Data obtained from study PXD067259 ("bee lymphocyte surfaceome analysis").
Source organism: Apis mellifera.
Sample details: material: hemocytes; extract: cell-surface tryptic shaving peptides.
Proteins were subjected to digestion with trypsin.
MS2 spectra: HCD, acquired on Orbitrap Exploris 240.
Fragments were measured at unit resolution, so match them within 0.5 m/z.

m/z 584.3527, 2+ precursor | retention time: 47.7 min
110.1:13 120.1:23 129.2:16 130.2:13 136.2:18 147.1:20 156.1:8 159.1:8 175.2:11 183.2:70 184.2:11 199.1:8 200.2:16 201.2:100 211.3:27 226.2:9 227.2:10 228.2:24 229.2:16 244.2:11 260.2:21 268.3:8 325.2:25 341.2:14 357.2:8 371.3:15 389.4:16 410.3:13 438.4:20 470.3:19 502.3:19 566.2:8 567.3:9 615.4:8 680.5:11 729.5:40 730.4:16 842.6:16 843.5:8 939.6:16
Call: DLPINIIELK
P(correct): 0.99
PTMs: none; Cleavages seen: 8 of 9; From protein: protein-tyrosine-phosphatase (LOC410417, A0A7M7GKW3); Protein's organism: Apis mellifera
Peak assignments: 129.2 -> y1-H2O | 147.1 -> y1 | 201.2 -> a2 | 229.2 -> b2 | 260.2 -> y2 | 371.3 -> y3-H2O | 389.4 -> y3 | 470.3 -> y8^2 | 502.3 -> y4 | 615.4 -> y5 | 729.5 -> y6 | 730.4 -> y6+i | 842.6 -> y7 | 843.5 -> y7+i | 939.6 -> y8